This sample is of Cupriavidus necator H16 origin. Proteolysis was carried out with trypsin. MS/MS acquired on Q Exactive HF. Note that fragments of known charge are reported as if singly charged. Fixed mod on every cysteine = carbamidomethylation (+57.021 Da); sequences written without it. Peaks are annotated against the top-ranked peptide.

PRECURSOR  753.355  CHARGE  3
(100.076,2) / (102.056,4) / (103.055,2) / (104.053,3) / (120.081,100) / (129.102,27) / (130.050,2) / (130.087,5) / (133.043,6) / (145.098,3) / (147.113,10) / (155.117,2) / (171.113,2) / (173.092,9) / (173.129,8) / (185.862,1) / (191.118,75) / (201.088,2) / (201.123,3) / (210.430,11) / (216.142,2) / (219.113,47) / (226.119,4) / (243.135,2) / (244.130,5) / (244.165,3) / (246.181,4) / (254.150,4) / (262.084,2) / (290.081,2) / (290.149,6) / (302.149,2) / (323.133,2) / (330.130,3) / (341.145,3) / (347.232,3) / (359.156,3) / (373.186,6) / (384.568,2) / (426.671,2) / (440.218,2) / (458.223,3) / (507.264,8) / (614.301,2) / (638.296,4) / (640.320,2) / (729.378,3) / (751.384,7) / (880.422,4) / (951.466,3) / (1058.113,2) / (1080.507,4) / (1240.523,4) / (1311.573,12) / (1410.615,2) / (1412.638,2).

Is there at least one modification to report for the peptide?
No, nothing to report.

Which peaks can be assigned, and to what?
147.113	y(1) +K
246.181	y(2) +V
347.232	y(3) +T
507.264	y(4) +C
638.296	y(5) +M
751.384	y(6) +L
880.422	y(7) +E
951.466	y(8) +A
1080.507	y(9) +E
1240.523	y(10) +C
1311.573	y(11) +A
219.113	b(2) +AF
290.149	b(3) +A
129.102	y(1)-18
130.087	y(1)-17
373.186	b(4)-18
191.118	a(2)
145.098	internal AT-28
171.113	internal VA
173.092	internal AT
173.129	internal TV-28
201.088	internal EA
201.123	internal TV
243.135	internal EL
244.130	internal DK
262.084	internal CT
290.081	internal CE
330.130	internal VDD
359.156	internal DDK
458.223	internal VDDK
102.056	immonium E
104.053	immonium M
120.081	immonium F
133.043	immonium C(cam)

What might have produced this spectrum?
AFATVDDKVACEAELMCTVK 99%

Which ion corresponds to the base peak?
m/z 120.081 = immonium F; the immonium ion of phenylalanine.

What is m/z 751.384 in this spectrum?
Ion y(6) is the peak at m/z 751.384: the last 6 residues (LMCTVK), charge 1+.